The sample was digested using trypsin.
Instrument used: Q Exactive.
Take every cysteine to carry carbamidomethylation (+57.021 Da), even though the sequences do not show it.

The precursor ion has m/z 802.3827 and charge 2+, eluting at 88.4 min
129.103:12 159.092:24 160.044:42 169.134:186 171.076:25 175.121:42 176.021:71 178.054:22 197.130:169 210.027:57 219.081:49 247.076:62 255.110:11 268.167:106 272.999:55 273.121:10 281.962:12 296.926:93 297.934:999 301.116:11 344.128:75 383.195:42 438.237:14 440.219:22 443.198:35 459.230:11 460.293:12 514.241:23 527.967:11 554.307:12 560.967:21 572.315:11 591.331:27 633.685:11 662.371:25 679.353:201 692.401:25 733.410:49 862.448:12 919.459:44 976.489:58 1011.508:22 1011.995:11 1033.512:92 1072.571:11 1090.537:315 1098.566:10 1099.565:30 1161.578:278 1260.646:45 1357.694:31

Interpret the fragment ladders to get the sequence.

A precursor at m/z 802.3827 with charge 2+ means a neutral mass of 1602.751 Da.

With water plus a proton (19.018) as the starting point, the y ladder from the C-terminus reads:
y1 175.121: +156.103 = R
y(n) 460.293: +285.172 = an open gap
y(n) 591.331: +131.038 = M
y(n) 662.371: +71.040 = A
y(n) 733.410: +71.039 = A
y(n) 862.448: +129.038 = E
y(n) 919.459: +57.011 = G
y(n) 976.489: +57.030 = G
y(n) 1033.512: +57.023 = G
y(n) 1090.537: +57.025 = G
y(n) 1161.578: +71.041 = A
y(n) 1260.646: +99.068 = V
y(n) 1357.694: +97.048 = P
What is left from the last y ion to MH+: 246.06 = a gap (could be D + M, in either order)

b fragments, read from the N-terminus, starting with one proton (1.007):
b2 247.076: +246.069 = a gap (could be D + M, in either order)
b3 344.128: +97.052 = P
b4 443.198: +99.070 = V
b5 514.241: +71.043 = A

Together the steps give <246.069>PVAGGGGEAAM<285.172>R, with each open stretch written as its mass.

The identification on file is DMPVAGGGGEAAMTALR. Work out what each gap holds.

DM weighs 246.067, for the gap of 246.069.
TAL weighs 285.169, for the gap of 285.172.
Its calculated mass is 1602.749 Da, and the precursor gives 1602.751.

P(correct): 99%
Explained peaks: internal-PV-CO at 169.134, y1 at 175.121, internal-PV at 197.130, a2 at 219.081, b2 at 247.076, internal-PVA at 268.167, internal-GGGE at 301.116, b3 at 344.128, b4 at 443.198, y4 at 460.293, b5 at 514.241, y5 at 591.331, y6 at 662.371, y15²⁺ at 679.353, y7 at 733.410, y8 at 862.448, y9 at 919.459, y10 at 976.489, y11 at 1033.512, y12 at 1090.537, y13 at 1161.578, y14 at 1260.646, y15 at 1357.694